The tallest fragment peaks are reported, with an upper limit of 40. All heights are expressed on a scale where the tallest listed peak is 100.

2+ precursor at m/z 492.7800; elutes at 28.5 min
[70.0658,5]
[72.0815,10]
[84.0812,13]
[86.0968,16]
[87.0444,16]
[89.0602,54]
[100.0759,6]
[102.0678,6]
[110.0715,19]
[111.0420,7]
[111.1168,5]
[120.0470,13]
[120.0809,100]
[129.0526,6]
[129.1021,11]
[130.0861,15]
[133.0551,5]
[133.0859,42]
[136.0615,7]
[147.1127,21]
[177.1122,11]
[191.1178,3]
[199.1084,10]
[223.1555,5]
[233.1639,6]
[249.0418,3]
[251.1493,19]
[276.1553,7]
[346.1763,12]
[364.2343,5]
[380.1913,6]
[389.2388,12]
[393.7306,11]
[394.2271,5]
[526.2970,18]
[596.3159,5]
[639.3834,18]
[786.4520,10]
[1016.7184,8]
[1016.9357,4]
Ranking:
1) (fo)-VAFLHLEK - 0.85
Mods: formylation on the N-terminus | Calculated mass: 983.5440 Da | Error: +1.5 ppm | Cleavages seen: 6 of 7 | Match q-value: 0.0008 | Measured neutral mass: 983.545 Da | Residues the ladder does not order: V1-A2
Peak assignments:
  147.1127 y1+
  276.1553 y2+
  389.2388 y3+
  526.2970 y4+
  639.3834 y5+
  786.4520 y6+
  393.7306 y6++
  199.1084 b2+
  346.1763 b3+
  596.3159 b5+
  129.1021 y1-H2O+
  130.0861 y1-NH3+
  100.0759 a1+
  223.1555 internal LH-CO
  251.1493 internal LH
  364.2343 internal LHL
  380.1913 internal HLE
  72.0815 imm. V
  84.0812 imm. K-NH3
  86.0968 imm. L/I
  110.0715 imm. H
  120.0809 imm. F

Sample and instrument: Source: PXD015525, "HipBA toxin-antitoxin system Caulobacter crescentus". The biological material was derived from Caulobacter vibrioides NA1000. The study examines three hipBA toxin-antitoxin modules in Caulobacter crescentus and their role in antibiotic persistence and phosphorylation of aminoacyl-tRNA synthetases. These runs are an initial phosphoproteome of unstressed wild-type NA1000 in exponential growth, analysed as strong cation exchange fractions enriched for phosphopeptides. Experimental condition: strain: NA1000; material: cells; genotype: wild type; time: exponential phase; medium: PYE; extract: SCX fraction, IMAC phosphopeptide enrichment. Enzyme: trypsin. The mass spectrometer used was Q Exactive, with HCD as the fragmentation method.